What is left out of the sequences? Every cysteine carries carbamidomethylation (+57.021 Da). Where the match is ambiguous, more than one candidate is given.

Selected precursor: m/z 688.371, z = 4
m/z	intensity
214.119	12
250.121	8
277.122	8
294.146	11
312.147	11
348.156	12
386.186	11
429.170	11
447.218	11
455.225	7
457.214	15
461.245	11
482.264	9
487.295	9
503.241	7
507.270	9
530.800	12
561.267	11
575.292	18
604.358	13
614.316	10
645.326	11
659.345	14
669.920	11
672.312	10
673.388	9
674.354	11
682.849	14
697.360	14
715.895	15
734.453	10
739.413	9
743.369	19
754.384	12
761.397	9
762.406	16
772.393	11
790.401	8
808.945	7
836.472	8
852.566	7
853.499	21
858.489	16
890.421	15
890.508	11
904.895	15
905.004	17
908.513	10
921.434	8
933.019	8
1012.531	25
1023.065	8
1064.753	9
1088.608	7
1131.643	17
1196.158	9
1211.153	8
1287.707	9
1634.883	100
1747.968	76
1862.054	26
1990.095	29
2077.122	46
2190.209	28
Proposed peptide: NVFEALSELIILTASHCLHGKEIR - very likely
PTMs: only the fixed ones | Formula: C122H200N34O36S | Intensity explained: 43% | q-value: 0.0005 | Protein's organism: Mus musculus | Observed mass: 2749.455 Da | Residues the ladder does not order: N1-V2, F3-A5, I11-H16, C17-L18, H19-R24
Marked peaks: y6 at 739.413 | y8 at 1012.531 | y14 at 1634.883 | y15 at 1747.968 | y17 at 1990.095 | y18 at 2077.122 | y19 at 2190.209 | b2 at 214.119 | b5 at 561.267 | b6 at 674.354 | b8 at 890.421 | y11-H2O 2+ at 645.326 | y14-H2O 2+ at 808.945 | b7-H2O at 743.369 | internal FEA at 348.156

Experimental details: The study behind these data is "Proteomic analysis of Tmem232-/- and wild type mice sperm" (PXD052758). Sample from Mus musculus. Sample conditions: material: sperm from caudal epididymis; time: 8 weeks old; multiplexed genotypes: Tmem232 knockout and wild type. Protease for the digest: trypsin. MS used: timsTOF Pro. The peak lists were processed by MaxQuant, which moves fragments of known charge to their 1+ m/z.